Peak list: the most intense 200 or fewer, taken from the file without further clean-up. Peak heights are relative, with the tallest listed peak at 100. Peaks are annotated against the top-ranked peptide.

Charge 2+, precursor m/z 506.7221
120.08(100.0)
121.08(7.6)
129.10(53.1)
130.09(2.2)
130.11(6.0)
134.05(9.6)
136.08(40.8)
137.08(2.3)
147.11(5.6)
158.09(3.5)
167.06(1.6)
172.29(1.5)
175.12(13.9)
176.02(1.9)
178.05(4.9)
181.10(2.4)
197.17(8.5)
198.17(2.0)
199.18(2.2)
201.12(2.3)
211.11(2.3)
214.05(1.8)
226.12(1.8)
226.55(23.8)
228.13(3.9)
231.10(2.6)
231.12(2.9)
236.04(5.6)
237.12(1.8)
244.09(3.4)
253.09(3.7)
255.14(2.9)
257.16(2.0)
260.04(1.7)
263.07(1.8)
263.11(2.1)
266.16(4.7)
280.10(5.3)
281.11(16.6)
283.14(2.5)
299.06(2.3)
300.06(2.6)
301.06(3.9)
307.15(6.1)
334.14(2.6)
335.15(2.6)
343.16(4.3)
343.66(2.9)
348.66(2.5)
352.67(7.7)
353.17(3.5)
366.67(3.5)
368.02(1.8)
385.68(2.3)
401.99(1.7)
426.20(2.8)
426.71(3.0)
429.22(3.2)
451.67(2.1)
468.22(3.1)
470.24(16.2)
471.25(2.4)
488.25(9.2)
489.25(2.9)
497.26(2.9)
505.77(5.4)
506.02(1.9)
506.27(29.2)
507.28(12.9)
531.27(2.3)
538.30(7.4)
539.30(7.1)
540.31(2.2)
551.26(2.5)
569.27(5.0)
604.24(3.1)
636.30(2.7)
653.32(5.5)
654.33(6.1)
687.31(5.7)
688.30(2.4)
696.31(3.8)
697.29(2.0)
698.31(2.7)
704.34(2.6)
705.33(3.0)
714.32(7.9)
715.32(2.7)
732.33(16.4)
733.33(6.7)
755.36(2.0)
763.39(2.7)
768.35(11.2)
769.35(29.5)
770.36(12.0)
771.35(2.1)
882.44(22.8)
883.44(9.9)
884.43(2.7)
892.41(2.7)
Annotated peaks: y1 (134.05), y2 (281.11), b2 (266.16), b4 (468.22), b5 (569.27), b6 (732.33), b6^2 (366.67), y2-18 (263.11), b5-18 (551.26), b6-18 (714.32), a6 (704.34), Imm-F (120.08), Imm-Y (136.08), Imm-F isotope (121.08), Imm-Y isotope (137.08), b6-18 isotope (715.32), b6 isotope (733.33)
Putative peptide: KHDSTYFD - 0.95
Modified residues: none
Chemical formula: C45H61N11O16
Theoretical neutral mass: 1011.4298 Da
Explained intensity: 33%
Cleavages seen: 5 of 7
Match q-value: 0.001
Source protein: Glycine--tRNA ligase beta subunit (glyS, A0ABX5QR21)
Protein positions: 571-578
Observed mass: 1011.430 Da
Termini: one end was not made by the enzyme
Residues the ladder does not order: K1-H2, D3-S4

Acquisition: Taxon: Fervidobacterium changbaicum. Recorded for this sample: strain: CBS-1; genome: CP026721. enzyme=trypsin. MS instrument: Orbitrap Exploris 480.